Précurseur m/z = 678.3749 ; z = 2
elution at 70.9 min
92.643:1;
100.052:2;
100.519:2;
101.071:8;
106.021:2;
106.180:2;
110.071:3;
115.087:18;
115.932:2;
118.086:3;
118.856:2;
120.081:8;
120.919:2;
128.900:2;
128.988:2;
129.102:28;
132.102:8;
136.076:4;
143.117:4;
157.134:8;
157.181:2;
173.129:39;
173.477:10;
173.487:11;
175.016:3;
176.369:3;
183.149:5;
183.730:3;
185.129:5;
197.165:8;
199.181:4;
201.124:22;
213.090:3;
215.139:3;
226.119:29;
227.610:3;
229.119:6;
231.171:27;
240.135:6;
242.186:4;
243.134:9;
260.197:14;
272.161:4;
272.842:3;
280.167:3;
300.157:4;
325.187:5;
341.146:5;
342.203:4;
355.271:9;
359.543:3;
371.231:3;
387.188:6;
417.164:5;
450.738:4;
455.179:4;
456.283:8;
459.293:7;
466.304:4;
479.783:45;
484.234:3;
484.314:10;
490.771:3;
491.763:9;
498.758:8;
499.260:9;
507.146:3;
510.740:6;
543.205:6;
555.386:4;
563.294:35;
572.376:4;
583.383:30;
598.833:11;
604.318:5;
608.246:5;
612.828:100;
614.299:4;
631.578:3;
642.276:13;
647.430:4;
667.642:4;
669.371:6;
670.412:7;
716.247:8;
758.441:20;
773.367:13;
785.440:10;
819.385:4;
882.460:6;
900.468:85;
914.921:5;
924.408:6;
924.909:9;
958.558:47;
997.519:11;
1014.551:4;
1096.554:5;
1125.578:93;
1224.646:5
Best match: KLLEVSDDPQVL, 99%
PTMs: none | Chemical formula: C60H102N14O21 | Monoisotopic mass: 1354.7344 Da | Precursor error: +0.6 ppm | Share of listed intensity explained: 55% | Protein: V-type proton ATPase subunit H (ATP6V1H, Q9UI12) | Position in protein: 396-407 | Organism: Homo sapiens | Residues the ladder does not order: K1-L2
Peak identities: {"132.102": "y1 +L", "231.171": "y2 +V", "456.283": "y4 +PQ", "773.367": "y7 +SDD", "242.186": "b2 +KL", "355.271": "b3 +L", "484.314": "b4 +E", "583.383": "b5 +V", "670.412": "b6 +S", "785.440": "b7 +D", "900.468": "b8 +D", "450.738": "b8++", "997.519": "b9 +P", "499.260": "b9++", "1125.578": "b10 +Q", "563.294": "b10++", "1224.646": "b11 +V", "612.828": "b11++", "342.203": "y3-NH3", "1096.554": "y10-H2O", "466.304": "b4-H2O", "882.460": "b8-H2O", "604.318": "b11-NH3++", "555.386": "a5", "669.371": "precursor-H2O++", "201.124": "internal-EV-CO", "215.139": "internal-LE-CO", "226.119": "internal-PQ", "229.119": "internal-EV", "243.134": "internal-LE", "325.187": "internal-PQV", "341.146": "internal-DPQ", "417.164": "internal-VSDD", "101.071": "imm. Q"}

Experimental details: The biological source of the sample is Homo sapiens. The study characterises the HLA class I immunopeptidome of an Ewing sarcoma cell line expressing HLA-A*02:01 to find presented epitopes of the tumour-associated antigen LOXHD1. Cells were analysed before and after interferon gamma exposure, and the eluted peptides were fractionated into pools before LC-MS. The sample: run type: fraction series; strain: SK-N-MC expressing HLA-A*02:01; material: cells; health: Ewing sarcoma; treatment: interferon gamma; dose: 100 IU/mL; time: 24 h; extract: HLA class I peptides (bb7.2 immunoprecipitation); fraction: 2. No protease was used to prepare these peptides. For these measurements the instrument was Orbitrap Fusion and fragmentation was done by HCD.